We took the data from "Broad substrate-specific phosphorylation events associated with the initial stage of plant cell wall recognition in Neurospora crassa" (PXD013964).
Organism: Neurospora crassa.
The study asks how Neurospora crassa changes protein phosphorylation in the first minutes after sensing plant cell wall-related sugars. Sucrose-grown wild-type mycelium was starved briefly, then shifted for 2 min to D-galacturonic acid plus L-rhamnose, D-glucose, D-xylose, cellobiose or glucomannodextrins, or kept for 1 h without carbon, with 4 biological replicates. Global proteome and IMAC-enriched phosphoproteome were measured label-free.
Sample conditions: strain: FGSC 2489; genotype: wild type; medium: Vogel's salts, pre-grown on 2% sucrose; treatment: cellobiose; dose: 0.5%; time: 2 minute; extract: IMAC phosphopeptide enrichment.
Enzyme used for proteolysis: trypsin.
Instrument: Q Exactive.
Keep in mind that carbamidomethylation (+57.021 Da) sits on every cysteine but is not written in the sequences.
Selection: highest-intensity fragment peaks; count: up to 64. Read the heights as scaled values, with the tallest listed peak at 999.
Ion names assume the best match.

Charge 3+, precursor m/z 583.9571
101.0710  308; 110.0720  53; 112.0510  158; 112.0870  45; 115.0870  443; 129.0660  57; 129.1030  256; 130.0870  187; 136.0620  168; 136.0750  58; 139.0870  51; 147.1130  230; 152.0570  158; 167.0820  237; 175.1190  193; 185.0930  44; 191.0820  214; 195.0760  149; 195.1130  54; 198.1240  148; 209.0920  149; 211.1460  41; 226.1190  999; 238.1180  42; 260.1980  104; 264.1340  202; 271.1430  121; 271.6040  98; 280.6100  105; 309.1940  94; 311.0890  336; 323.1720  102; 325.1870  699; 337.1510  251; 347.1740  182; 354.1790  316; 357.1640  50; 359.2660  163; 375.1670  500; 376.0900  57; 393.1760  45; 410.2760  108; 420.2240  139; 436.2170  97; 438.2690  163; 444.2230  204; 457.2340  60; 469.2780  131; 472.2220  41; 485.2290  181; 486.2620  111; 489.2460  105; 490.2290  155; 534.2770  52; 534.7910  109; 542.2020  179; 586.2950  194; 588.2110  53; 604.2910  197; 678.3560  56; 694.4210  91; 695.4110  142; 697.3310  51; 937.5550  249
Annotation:
147.1130: y1 +K
260.1980: y2 +I
359.2660: y3 +V
937.5550: y8
469.2780: y8(2+)
588.2110: b5
129.1030: y1-H2O
130.0870: y1-NH3
695.4110: y6-NH3
209.0920: b2-H2O
376.0900: b3-H2O
393.1760: b4-H3PO4
490.2290: b5-H3PO4
101.0710: Q immonium
First choice: EPS[Phospho]PPPQPQQPQVIK (confidence 90%)
Mods: phosphorylation on S3
Chemical formula: C75H121N20O26P
Monoisotopic mass: 1748.8499 Da
Mass error: -0.2 ppm
Cleavages seen: 5 of 14
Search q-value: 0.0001
Source protein: DUF8035 domain-containing protein (NCU00627, Q7SI25)
Species: Neurospora crassa
Order not shown by the fragments: E1-P5, P6-Q7, P8-Q12